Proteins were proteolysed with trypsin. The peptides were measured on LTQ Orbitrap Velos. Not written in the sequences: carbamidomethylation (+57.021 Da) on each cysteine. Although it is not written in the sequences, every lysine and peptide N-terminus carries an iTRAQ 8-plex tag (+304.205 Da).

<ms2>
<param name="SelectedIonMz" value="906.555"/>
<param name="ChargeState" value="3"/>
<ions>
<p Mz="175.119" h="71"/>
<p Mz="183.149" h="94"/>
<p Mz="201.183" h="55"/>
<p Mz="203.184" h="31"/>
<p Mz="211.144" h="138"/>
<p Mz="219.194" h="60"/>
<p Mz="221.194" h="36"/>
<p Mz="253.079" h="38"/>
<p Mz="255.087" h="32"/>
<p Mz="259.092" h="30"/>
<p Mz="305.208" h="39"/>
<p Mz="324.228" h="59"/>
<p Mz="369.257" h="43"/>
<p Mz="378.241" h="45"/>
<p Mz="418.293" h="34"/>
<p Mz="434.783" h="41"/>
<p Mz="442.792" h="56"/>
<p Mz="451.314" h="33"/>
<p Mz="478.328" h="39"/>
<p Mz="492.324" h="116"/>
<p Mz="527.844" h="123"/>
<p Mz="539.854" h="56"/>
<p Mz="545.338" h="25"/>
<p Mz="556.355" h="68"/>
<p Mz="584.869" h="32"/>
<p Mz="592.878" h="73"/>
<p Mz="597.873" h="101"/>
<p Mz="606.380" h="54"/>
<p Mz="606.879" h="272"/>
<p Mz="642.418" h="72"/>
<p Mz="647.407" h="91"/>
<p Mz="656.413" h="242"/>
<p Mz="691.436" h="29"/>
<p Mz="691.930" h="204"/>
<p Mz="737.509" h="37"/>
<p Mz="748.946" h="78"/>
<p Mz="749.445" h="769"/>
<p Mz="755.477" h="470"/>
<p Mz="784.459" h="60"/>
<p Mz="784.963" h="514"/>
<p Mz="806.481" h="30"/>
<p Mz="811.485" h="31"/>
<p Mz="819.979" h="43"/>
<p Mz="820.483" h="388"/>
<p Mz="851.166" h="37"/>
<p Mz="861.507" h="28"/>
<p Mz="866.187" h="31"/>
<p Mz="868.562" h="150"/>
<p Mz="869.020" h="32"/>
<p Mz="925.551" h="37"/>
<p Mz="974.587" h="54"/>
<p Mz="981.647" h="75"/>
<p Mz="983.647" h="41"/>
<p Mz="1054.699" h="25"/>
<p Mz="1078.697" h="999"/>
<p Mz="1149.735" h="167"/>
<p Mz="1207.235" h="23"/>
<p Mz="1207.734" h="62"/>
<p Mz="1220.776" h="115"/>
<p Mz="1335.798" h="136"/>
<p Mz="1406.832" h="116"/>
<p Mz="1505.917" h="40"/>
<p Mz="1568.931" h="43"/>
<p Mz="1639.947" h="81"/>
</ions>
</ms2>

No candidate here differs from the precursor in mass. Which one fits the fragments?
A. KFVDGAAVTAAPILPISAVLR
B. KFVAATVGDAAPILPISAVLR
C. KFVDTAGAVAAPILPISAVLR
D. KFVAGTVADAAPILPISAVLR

D: KFVAGTVADAAPILPISAVLR.

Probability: 99%
Assignments:
mz,ion
175.12,y1
183.15,int(PI-CO)
211.14,int(PI)
324.23,int(PIL)
369.26,b1²⁺
378.24,y7²⁺
434.78,y8²⁺
442.79,b2²⁺
492.32,b3²⁺
527.84,b4²⁺
539.85,y10²⁺
545.34,y5
556.36,b5²⁺
597.87,b6-H2O²⁺
606.88,b6²⁺
647.41,b7-H2O²⁺
656.41,b7²⁺
691.93,b8²⁺
737.51,b1
749.45,b9²⁺
755.48,y7
784.96,b10²⁺
811.49,b11-H2O²⁺
820.48,b11²⁺
868.56,y8
869.02,b12²⁺
925.55,b13²⁺
981.65,y9
983.65,b3
1054.70,b4
1078.70,y10
1149.74,y11
1220.78,y12
1335.80,y13
1406.83,y14
1505.92,y15
1568.93,b10
1639.95,b11